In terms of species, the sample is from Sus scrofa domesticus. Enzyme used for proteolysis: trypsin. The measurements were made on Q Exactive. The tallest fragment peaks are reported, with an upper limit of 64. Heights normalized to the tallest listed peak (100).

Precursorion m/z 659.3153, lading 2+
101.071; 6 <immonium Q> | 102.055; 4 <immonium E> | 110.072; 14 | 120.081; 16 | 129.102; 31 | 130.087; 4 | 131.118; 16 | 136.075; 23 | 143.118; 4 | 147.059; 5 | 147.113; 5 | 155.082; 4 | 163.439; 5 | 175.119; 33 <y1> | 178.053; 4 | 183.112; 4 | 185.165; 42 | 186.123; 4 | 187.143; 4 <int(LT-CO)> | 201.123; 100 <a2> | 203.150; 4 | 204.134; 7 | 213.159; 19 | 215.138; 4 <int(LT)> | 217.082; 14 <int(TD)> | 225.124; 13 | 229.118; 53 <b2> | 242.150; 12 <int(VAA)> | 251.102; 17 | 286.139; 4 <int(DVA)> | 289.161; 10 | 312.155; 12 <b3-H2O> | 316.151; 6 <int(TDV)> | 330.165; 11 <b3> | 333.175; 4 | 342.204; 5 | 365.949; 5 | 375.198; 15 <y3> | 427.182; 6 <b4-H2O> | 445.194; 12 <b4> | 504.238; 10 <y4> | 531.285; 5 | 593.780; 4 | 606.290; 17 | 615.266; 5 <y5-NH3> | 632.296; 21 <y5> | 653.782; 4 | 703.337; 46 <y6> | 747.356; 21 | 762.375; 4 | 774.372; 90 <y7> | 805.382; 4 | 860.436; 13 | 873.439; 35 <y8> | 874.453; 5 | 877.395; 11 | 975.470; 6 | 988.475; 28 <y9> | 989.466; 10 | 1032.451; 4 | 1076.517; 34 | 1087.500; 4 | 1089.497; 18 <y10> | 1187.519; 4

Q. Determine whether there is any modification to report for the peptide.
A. No, none.

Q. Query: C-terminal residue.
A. R, arginine.

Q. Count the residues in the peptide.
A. A total of 12 residues.

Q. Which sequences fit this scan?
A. DLTDVAAQEAER (confident)